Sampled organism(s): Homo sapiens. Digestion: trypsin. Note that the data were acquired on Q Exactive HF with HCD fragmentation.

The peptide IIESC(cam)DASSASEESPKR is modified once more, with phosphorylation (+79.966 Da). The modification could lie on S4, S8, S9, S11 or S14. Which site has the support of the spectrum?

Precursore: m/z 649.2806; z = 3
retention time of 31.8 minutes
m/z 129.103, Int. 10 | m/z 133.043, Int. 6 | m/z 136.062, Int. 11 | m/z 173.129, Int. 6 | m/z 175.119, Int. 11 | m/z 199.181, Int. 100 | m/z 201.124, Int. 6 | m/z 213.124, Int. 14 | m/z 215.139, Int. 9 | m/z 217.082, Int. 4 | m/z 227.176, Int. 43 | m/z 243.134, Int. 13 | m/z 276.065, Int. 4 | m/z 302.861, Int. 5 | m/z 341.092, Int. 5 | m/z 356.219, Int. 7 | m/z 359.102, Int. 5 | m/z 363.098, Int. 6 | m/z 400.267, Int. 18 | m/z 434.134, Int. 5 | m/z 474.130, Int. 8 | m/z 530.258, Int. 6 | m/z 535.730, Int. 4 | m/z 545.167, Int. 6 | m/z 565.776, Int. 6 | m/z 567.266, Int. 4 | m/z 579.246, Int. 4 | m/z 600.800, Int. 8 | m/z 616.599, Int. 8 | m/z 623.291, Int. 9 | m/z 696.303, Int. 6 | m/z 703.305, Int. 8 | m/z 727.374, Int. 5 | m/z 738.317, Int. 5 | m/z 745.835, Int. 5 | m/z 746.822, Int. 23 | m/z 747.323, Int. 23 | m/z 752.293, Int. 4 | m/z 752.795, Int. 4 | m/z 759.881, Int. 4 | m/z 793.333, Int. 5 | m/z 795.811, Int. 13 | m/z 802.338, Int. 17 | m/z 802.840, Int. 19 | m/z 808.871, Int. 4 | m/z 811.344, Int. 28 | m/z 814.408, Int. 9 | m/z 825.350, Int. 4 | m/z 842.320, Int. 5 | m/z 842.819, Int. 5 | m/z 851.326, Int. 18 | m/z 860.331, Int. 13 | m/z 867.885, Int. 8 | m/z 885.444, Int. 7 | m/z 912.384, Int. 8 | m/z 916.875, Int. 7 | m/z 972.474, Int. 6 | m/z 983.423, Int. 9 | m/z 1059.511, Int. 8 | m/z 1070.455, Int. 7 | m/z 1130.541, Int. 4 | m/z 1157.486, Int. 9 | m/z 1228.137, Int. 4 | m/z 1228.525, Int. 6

For y4 at 567.266, y5 at 696.303 and y6 at 825.350, S14 gives a match and placement on S11 gives none. The assignment to S14 agrees with y5 at 696.303, y7 at 912.384 and y8 at 983.423, while the assignment to S9 does not. The site that agrees with y7 at 912.384, y8 at 983.423 and y9 at 1070.455 is S14 and not S8. The residue carrying it is S14: IIESC(cam)DASSASEES(ph)PKR.

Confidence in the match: 0.99
Peak assignments: 175.119 [y1] | 400.267 [y3] | 567.266 [y4] | 696.303 [y5] | 825.350 [y6] | 912.384 [y7] | 983.423 [y8] | 1070.455 [y9] | 535.730 [y9^2] | 1157.486 [y10] | 579.246 [y10^2] | 1228.525 [y11] | 752.293 [y13^2] | 795.811 [y14^2] | 860.331 [y15^2] | 916.875 [y16^2] | 227.176 [b2] | 356.219 [b3] | 727.374 [y6-H3PO4] | 814.408 [y7-H3PO4] | 885.444 [y8-H3PO4] | 972.474 [y9-H3PO4] | 1059.511 [y10-H3PO4] | 530.258 [y10-H3PO4^2] | 1130.541 [y11-H3PO4] | 565.776 [y11-H3PO4^2] | 623.291 [y12-H3PO4^2] | 703.305 [y13-H3PO4^2] | 746.822 [y14-H3PO4^2] | 811.344 [y15-H3PO4^2] | 851.326 [y15-H2O^2] | 867.885 [y16-H3PO4^2] | 199.181 [a2] | 215.139 [int(IE-CO)] | 217.082 [int(ES)] | 243.134 [int(IE)] | 276.065 [int(C(cam)D)] | 363.098 [int(SC(cam)D)] | 434.134 [int(SC(cam)DA)] | 133.043 [imm(C(cam))] | 747.323 [y14-H3PO4^2 13C] | 752.795 [y13^2 13C]